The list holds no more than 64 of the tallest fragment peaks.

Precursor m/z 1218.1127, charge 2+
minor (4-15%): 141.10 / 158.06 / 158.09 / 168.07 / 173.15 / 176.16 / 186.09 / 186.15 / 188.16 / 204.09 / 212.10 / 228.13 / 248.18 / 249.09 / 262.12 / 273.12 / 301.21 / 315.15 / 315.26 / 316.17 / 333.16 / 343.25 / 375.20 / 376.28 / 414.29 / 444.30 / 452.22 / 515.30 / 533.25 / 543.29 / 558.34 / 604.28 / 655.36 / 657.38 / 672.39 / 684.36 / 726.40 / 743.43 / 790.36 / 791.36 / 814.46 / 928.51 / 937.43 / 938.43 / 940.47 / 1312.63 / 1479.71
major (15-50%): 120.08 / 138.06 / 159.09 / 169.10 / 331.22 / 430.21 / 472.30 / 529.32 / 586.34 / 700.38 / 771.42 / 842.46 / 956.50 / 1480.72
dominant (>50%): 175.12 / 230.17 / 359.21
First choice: [TMT6plex]-ELNNAANPAFNLFWAGWDR (almost certain, 99%)
Modifications: a TMT 6/10/11-plex tag on the N-terminus
Chemical formula: C110[13C]4H160N29[15N]O30
Monoisotopic mass: 2434.2021 Da
Backbone bonds with an ion: 12 of 18
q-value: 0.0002
From protein: Protease 1 (P15636)
Neutral mass: 2434.211 Da
Interpreted peaks: {"immonium F": 120.08, "int PA-28": 141.10, "y1-17": 158.09, "immonium W": 159.09, "int PA": 169.10, "y1": 175.12, "int NA": 186.09, "int NP": 212.10, "int LN": 228.13, "whole tag": 230.17, "int FN": 262.12, "y2-17": 273.12, "int WAG": 315.15, "int PAF": 316.17, "a1": 331.22, "int AFN": 333.16, "b1": 359.21, "int FNL": 375.20, "int NPAF": 430.21, "a2": 444.30, "b2": 472.30, "y4": 533.25, "int PAFNL": 543.29, "a3": 558.34, "b3": 586.34, "y5": 604.28, "a4": 672.39, "b4": 700.38, "a5": 743.43, "b5": 771.42, "y6": 790.36, "a6": 814.46, "b6": 842.46, "a7": 928.51, "y7": 937.43, "b7": 956.50, "y12": 1479.71}

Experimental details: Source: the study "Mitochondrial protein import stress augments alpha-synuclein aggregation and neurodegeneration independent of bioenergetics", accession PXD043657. The specimen is from Mus musculus. Sample conditions: material: spinal cord, Triton X-100 insoluble fraction; extract: 0.5% Triton X-100 insoluble fraction. Digestion: trypsin. The spectra were recorded on Orbitrap Fusion Lumos.